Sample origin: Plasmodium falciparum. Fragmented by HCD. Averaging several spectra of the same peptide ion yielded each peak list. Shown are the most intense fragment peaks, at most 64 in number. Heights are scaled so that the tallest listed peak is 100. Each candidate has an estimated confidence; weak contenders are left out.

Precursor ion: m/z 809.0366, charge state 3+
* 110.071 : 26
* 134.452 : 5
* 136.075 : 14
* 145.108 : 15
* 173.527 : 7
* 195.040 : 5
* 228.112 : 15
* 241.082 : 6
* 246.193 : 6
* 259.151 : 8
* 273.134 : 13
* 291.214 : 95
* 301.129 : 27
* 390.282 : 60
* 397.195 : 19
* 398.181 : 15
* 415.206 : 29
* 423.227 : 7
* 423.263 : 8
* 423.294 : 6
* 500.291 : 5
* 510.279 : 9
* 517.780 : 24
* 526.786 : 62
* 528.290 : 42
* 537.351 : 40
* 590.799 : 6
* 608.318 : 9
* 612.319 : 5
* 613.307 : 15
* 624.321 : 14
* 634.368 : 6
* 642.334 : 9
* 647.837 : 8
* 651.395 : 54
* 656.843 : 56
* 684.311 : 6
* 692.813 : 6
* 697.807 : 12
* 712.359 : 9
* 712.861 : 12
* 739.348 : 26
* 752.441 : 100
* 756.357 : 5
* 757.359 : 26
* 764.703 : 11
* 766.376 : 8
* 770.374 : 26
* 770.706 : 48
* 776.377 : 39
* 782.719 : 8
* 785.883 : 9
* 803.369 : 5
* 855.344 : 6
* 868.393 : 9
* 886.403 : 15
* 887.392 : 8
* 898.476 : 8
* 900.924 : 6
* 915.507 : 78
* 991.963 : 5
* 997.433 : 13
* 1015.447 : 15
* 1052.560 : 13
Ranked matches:
  [iTRAQ4plex]-NSS[Phospho]INDEEPYHYTNFVK[iTRAQ4plex] (55%)
  [iTRAQ4plex]-NS[Phospho]SINDEEPYHYTNFVK[iTRAQ4plex] (40%)
Same sequence; the site is what is uncertain.
Peaks accounted for (top candidate): 110.071 immonium H | 136.075 immonium Y | 145.108 whole tag | 259.151 b1 | 273.134 YH-CO internal | 291.214 y1 | 301.129 YH internal | 390.282 y2 | 398.181 PYH internal | 415.206 b3-H3PO4 | 517.780 y7-H2O(2+) | 526.786 y7(2+) | 528.290 b4-H3PO4 | 537.351 y3 | 608.318 y8(2+) | 634.368 y4-NH3 | 642.334 b5-H3PO4 | 647.837 y9-H2O(2+) | 651.395 y4 | 656.843 y9(2+) | 712.359 y10-H2O(2+) | 712.861 y10-H2O(2+) 13C | 752.441 y5 | 757.359 b6-H3PO4 | 776.377 parent-H3PO4(3+) | 785.883 y11(2+) | 803.369 parent-NH3(3+) | 855.344 b6 | 886.403 b7-H3PO4 | 887.392 b7-H3PO4 13C | 898.476 y6-NH3 | 915.507 y6 | 1015.447 b8-H3PO4 | 1052.560 y7